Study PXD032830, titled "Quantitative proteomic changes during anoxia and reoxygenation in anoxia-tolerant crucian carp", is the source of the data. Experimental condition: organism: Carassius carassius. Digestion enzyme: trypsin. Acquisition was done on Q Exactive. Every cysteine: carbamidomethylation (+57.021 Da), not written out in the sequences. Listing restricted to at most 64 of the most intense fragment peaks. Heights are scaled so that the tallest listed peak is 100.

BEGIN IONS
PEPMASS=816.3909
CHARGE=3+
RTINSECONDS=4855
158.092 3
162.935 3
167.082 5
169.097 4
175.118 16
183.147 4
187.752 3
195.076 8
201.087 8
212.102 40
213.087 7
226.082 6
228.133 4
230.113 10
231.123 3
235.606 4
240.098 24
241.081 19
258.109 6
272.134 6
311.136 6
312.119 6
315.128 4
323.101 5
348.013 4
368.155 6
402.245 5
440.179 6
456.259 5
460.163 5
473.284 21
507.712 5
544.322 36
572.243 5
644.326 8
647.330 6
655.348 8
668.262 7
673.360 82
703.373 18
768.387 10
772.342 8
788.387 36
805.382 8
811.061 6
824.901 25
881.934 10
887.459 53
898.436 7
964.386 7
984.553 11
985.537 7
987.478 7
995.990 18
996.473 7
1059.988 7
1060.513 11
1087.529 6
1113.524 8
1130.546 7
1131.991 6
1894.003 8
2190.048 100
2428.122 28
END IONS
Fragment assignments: 175.118 = y1 | 402.245 = y3 | 473.284 = y4 | 544.322 = y5 | 673.360 = y6 | 788.387 = y7 | 887.459 = y8 | 1130.546 = y10 | 824.901 = y14^2+ | 2190.048 = y19 | 258.109 = b2 | 158.092 = y1-NH3 | 272.134 = y2-NH3 | 456.259 = y4-NH3 | 655.348 = y6-H2O | 1113.524 = y10-NH3 | 240.098 = b2-H2O | 241.081 = b2-NH3 | 311.136 = b3-H2O | 312.119 = b3-NH3 | 440.179 = b4-H2O | 668.262 = b6-H2O | 772.342 = b13-NH3^2+ | 230.113 = a2 | 201.087 = internal EA | 228.133 = internal NL | 315.128 = internal AEN
Best hit: QEAENNLNTFRQDVDEAALNR
Assignment confidence: very strong, 99%
Calculated monoisotopic mass: 2446.1473 Da
Error: +1.5 ppm
Intensity explained: 63%
Cleavages seen: 10 of 20
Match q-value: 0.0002
Measured neutral mass: 2446.151 Da